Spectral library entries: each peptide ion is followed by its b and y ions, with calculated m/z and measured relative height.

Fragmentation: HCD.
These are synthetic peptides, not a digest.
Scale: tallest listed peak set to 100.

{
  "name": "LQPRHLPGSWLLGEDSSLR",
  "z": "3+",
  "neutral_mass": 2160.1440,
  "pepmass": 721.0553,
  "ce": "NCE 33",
  "peaks": {"175.119": [8, "y1"],"242.150": [14, "b2"],"316.685": [1, "b5²⁺"],"373.227": [5, "b6²⁺"],"375.235": [2, "y3"],"382.183": [2, "y7²⁺"],"421.753": [2, "b7²⁺"],"438.725": [1, "y8²⁺"],"450.264": [6, "b8²⁺"],"462.267": [23, "y4"],"493.780": [14, "b9²⁺"],"495.304": [4, "b4"],"577.294": [14, "y5"],"586.820": [25, "b10²⁺"],"632.363": [10, "b5"],"643.362": [18, "b11²⁺"],"699.904": [4, "b12²⁺"],"706.337": [12, "y6"],"708.859": [7, "y13²⁺"],"745.447": [38, "b6"],"763.358": [100, "y7"],"876.442": [77, "y8"],"899.521": [3, "b8"],"960.508": [33, "y17²⁺"],"986.553": [10, "b9"],"989.526": [21, "y9"],"1172.632": [7, "b10"],"1175.605": [4, "y10"],"1262.638": [2, "y11"],"1285.716": [4, "b11"],"1319.659": [3, "y12"],"1416.712": [3, "y13"]}
}

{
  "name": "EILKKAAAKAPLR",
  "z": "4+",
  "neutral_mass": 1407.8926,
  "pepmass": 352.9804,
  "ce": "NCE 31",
  "peaks": {"175.119": [28, "y1"],"193.132": [58, "y3²⁺"],"228.650": [4, "y4²⁺"],"243.134": [2, "b2"],"288.203": [34, "y2"],"292.698": [5, "y5²⁺"],"328.216": [4, "y6²⁺"],"351.901": [2, "y10³⁺"],"363.735": [7, "y7²⁺"],"385.256": [100, "y3"],"389.596": [7, "y11³⁺"],"399.253": [8, "y8²⁺"],"456.293": [30, "y4"],"463.301": [11, "y9²⁺"],"527.348": [6, "y10²⁺"],"583.890": [1, "y11²⁺"],"584.388": [7, "y5"],"655.425": [3, "y6"],"726.462": [2, "y7"],"797.499": [3, "y8"]}
}

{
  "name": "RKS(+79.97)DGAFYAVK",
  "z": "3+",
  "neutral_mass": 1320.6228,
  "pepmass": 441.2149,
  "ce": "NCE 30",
  "peaks": {"147.113": [100, "y1"],"240.644": [6, "y4²⁺"],"246.181": [40, "y2"],"284.118": [22, "b4²⁺"],"285.203": [31, "b2"],"314.179": [6, "y5²⁺"],"317.218": [38, "y3"],"349.697": [7, "y6²⁺"],"421.681": [10, "b7²⁺"],"480.282": [70, "y4"],"503.213": [7, "b8²⁺"],"538.732": [5, "b9²⁺"],"627.350": [57, "y5"],"695.287": [14, "b6"],"698.387": [18, "y6"],"755.409": [19, "y7"],"842.356": [13, "b7"],"870.436": [6, "y8"],"1076.456": [9, "b9"]}
}

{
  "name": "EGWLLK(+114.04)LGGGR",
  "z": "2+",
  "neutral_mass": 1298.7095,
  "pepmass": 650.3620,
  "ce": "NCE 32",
  "peaks": {"175.119": [4, "y1"],"187.071": [1, "b2"],"232.140": [3, "y2"],"289.162": [10, "y3"],"346.183": [51, "y4"],"351.206": [4, "y6²⁺"],"373.151": [39, "b3"],"407.748": [8, "y7²⁺"],"459.267": [64, "y5"],"464.290": [8, "y8²⁺"],"486.235": [14, "b4"],"557.330": [4, "y9²⁺"],"585.841": [2, "y10²⁺"],"599.319": [5, "b5"],"701.405": [87, "y6"],"814.489": [100, "y7"],"841.457": [5, "b6"],"927.573": [55, "y8"],"954.541": [3, "b7"],"1113.653": [2, "y9"]}
}

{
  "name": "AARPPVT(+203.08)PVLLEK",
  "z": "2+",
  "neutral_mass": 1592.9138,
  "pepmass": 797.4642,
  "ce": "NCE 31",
  "peaks": {"147.113": [86, "y1"],"276.155": [79, "y2"],"299.183": [100, "b3"],"389.239": [68, "y3"],"502.324": [61, "y4"],"698.445": [36, "y6"],"896.484": [27, "b7"],"1205.689": [49, "b10"],"1295.746": [12, "y10"],"1318.773": [65, "b11"],"1447.816": [58, "b12"]}
}

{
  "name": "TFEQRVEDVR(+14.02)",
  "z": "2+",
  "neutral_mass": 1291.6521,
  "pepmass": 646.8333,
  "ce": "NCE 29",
  "peaks": {"189.135": [5, "y1"],"249.123": [2, "b2"],"288.203": [100, "y2"],"403.230": [2, "y3"],"458.254": [12, "y7²⁺"],"532.273": [1, "y4"],"631.341": [3, "y5"],"662.326": [1, "b5"],"890.437": [2, "b7"],"1005.464": [88, "b8"],"1104.532": [3, "b9"]}
}

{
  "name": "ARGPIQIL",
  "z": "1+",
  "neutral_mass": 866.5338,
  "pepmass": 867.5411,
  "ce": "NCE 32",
  "peaks": {"132.102": [22, "y1"],"228.146": [100, "b2"],"285.167": [65, "b3"],"373.245": [30, "y3"],"495.304": [65, "b5"],"623.362": [48, "b6"],"640.403": [57, "y6"],"736.446": [74, "b7"]}
}

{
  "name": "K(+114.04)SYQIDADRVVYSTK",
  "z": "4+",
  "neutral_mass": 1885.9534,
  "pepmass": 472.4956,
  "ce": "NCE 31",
  "peaks": {"147.113": [21, "y1"],"248.160": [11, "y2"],"299.166": [2, "y5²⁺"],"311.153": [2, "b4²⁺"],"330.177": [15, "b2"],"335.193": [11, "y3"],"425.209": [2, "b6²⁺"],"426.751": [7, "y7²⁺"],"484.264": [7, "y8²⁺"],"493.241": [23, "b3"],"498.256": [13, "y4"],"519.783": [46, "y9²⁺"],"577.296": [100, "y10²⁺"],"597.324": [3, "y5"],"621.299": [30, "b4"],"633.838": [64, "y11²⁺"],"697.867": [12, "y12²⁺"],"734.383": [2, "b5"],"779.399": [3, "y13²⁺"],"820.407": [3, "b13²⁺"]}
}